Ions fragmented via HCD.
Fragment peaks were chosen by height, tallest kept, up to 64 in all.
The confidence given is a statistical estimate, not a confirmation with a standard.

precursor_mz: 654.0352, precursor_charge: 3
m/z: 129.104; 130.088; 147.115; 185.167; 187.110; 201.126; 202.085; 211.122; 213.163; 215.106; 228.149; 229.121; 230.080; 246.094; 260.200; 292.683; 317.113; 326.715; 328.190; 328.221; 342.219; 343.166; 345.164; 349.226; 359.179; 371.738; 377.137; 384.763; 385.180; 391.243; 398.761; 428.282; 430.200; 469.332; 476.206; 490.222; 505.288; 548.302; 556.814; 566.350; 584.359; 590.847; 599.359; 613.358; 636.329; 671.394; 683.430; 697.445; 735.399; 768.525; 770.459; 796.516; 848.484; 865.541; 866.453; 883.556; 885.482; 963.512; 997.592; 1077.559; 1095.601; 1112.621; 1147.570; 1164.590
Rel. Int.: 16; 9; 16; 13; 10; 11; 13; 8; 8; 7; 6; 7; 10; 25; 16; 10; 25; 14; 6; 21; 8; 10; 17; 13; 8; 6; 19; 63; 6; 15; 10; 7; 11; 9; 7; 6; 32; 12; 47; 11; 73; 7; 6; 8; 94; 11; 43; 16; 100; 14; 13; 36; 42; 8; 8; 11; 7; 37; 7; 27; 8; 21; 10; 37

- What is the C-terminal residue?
  It is lysine (K).

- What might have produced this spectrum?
  1. VKKLDVLSNDLVMNMLK (probable, 90%)

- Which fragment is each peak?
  [(147.115, "y1+ +K"), (260.200, "y2+ +L"), (391.243, "y3+ +M"), (505.288, "y4+ +N"), (636.329, "y5+ +M"), (735.399, "y6+ +V"), (848.484, "y7+ +L"), (963.512, "y8+ +D"), (1077.559, "y9+ +N"), (1164.590, "y10+ +S"), (129.104, "y1-H2O+"), (130.088, "y1-NH3+"), (1147.570, "y10-NH3+"), (185.167, "internal VL-CO"), (187.110, "internal DV-CO"), (201.126, "internal LS"), (202.085, "internal SN"), (213.163, "internal VL"), (215.106, "internal DV"), (229.121, "internal LD"), (230.080, "internal ND"), (246.094, "internal MN"), (317.113, "internal SND"), (328.190, "internal LDV"), (343.166, "internal NDL"), (345.164, "internal VMN"), (359.179, "internal NML"), (377.137, "internal MNM"), (430.200, "internal LSND"), (476.206, "internal VMNM"), (490.222, "internal MNML")]

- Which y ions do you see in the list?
  y1, y2, y3, y4, y5, y6, y7, y8, y9 and y10.